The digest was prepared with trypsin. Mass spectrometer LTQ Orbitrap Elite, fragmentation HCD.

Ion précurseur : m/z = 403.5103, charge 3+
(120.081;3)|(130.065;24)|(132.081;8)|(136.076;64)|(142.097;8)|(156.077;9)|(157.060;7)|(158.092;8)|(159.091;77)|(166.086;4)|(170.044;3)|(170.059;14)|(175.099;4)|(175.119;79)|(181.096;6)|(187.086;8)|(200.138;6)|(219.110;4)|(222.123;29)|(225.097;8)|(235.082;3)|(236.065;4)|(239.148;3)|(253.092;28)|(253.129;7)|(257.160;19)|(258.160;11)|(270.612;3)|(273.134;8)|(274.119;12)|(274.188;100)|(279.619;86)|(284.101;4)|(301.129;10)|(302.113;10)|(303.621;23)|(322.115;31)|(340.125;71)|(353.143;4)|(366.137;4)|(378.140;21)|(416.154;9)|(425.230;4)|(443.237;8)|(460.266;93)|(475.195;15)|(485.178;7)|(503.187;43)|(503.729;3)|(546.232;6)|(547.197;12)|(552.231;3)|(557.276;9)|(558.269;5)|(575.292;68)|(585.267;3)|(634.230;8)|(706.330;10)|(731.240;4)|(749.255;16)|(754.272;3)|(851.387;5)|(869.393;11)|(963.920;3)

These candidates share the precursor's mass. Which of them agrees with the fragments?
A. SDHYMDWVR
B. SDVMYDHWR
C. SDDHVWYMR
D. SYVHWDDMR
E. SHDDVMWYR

Best fit: A
Number of matched b and y ions: 11 for A, 2 for B, 2 for C, 1 for D and 4 for E.

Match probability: 99%
Annotated peaks: Imm-Y at 136.076, y(1)-NH3 at 158.092, Imm-W at 159.091, y(1) at 175.119, y(3)-NH3++ at 222.123, internal DH-CO at 225.097, internal DH at 253.092, y(2)-NH3 at 257.160, internal HY-CO at 273.134, internal DW-CO at 274.119, y(2) at 274.188, internal HY at 301.129, internal DW at 302.113, b(3)-H2O at 322.115, b(3) at 340.125, internal DHY at 416.154, y(3)-NH3 at 443.237, y(3) at 460.266, a(4) at 475.195, b(4)-H2O at 485.178, b(4) at 503.187, y(7)++ at 503.729, internal DHYM at 547.197, y(8)-H2O++ at 552.231, y(4)-H2O at 557.276, y(4)-NH3 at 558.269, y(4) at 575.292, b(5) at 634.230, y(5) at 706.330, b(6)-H2O at 731.240, b(6) at 749.255, y(6)-H2O at 851.387, y(6) at 869.393